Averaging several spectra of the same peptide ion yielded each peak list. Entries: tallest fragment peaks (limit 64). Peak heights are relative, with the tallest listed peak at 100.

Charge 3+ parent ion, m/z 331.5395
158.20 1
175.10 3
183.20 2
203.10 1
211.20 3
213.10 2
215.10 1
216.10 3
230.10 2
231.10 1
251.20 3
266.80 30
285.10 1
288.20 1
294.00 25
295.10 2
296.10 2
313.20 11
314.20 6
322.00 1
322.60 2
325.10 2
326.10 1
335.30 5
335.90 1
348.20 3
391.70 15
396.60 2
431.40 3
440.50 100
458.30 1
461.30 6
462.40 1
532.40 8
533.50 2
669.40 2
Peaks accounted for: y1 (175.10); a2 (183.20); b2 (211.20); y4^2+ (266.80); y7^3+ (294.00); y5^2+ (335.30); y6^2+ (391.70); y7^2+ (440.50); b4 (461.30); b4 isotope (462.40); y4 (532.40); y4 isotope (533.50); y5 (669.40)
First choice: LPIHPFLR
Assignment confidence: 99%
Molecular formula: C49H77N13O9 | Explained intensity: 79% | Protein match: Biotin synthase (bio2, O59778) | Residues: 258-265 | Taxon: Schizosaccharomyces pombe | Order not fixed by the main ion series: P5-L7

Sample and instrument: The sample was prepared from Schizosaccharomyces pombe. Ions fragmented via CID. Expect fragment mass errors of up to 0.5 m/z.